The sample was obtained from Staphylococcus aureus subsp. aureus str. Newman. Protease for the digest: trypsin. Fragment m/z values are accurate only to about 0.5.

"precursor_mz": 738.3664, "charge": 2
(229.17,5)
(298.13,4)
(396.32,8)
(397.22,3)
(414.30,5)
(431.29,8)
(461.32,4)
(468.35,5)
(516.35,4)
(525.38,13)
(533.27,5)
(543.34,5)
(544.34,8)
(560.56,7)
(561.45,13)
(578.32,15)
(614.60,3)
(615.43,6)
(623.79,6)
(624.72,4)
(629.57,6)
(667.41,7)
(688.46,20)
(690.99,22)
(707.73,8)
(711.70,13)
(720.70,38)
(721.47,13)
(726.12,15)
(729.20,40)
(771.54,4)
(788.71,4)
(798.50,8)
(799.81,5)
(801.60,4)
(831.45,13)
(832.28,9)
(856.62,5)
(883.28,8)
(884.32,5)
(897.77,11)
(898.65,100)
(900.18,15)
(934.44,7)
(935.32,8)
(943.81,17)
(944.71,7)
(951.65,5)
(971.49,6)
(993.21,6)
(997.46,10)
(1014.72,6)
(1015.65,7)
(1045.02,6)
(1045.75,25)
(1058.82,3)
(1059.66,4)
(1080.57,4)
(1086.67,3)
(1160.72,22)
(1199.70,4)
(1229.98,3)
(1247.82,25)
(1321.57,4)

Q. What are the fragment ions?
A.
- y(3), 396.32
- y(4), 525.38
- y(5), 688.46
- y(6), 801.60
- y(7), 898.65
- y(8), 1045.75
- y(9), 1160.72
- y(10), 1247.82
- b(2), 229.17
- b(4), 431.29
- b(5), 578.32
- b(8), 951.65
- b(9), 1080.57
- b(3)-18, 298.13
- b(4)-17, 414.30
- b(5)-17, 561.45
- b(7)-17, 771.54
- b(8)-17, 934.44
- parent-18^2, 729.20

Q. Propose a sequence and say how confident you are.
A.
#1 NNSDFPIYEQIK[+8.0142] | confident, 99%

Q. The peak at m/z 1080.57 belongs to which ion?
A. At m/z 1080.57: b(9), corresponding to the first 9 residues (NNSDFPIYE), charge 1+.

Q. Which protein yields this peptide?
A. GntR family regulatory protein (NWMN_1870, A0A0H3KHM2), residues 32 to 43.

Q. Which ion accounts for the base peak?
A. What appears at m/z 898.65 is y(7), namely the last 7 residues (PIYEQIK), charge 1+.

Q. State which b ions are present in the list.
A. b2, b4, b5, b8 and b9.